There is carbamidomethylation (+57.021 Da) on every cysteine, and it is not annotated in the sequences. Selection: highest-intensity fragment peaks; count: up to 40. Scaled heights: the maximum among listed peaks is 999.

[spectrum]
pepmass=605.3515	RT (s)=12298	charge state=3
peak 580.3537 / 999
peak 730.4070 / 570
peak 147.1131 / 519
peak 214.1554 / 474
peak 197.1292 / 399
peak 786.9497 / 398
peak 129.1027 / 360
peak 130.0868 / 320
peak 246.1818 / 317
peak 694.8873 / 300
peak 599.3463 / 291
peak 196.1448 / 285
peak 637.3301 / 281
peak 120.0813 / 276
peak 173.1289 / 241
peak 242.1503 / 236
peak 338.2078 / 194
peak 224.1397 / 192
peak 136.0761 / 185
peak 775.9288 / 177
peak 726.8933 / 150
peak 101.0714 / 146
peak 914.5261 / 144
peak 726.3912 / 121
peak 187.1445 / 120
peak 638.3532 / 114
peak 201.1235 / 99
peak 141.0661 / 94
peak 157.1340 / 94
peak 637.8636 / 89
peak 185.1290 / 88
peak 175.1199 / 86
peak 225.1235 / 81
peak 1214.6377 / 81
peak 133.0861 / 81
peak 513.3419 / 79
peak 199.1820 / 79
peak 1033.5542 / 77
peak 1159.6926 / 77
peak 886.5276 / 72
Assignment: QLLANDPFFRVPAVVK
Assignment confidence: 99%
Molecular formula: C86H136N22O21; Monoisotopic mass: 1813.0250 Da; Explained intensity: 83%; From protein: Atypical kinase COQ8B, mitochondrial (COQ8B, Q96D53); Residues: 299-314; Observed mass: 1813.033 Da
Peak assignments: 101.0714 a1+; 120.0813 immonium F; 129.1027 y1-H2O+; 130.0868 y1-NH3+; 147.1131 y1+; 157.1340 internal LA-CO; 173.1289 y3++; 185.1290 internal LA; 197.1292 internal VP; 214.1554 a2+; 224.1397 b2-H2O+; 225.1235 b2-NH3+; 242.1503 b2+; 246.1818 y2+; 338.2078 b3-NH3+; 513.3419 y5+; 580.3537 y10++; 599.3463 p-H2O+++; 637.3301 b6-H2O+; 637.8636 y11++; 694.8873 y12++; 726.3912 b13-H2O++; 726.8933 b13-NH3++; 730.4070 y13++; 775.9288 b14-H2O++; 786.9497 y14++; 1159.6926 y10+

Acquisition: Sample source (organism): Homo sapiens. Sample conditions: material: cell line; strain: TOV112D. Digestion enzyme: trypsin. Fragmented by HCD.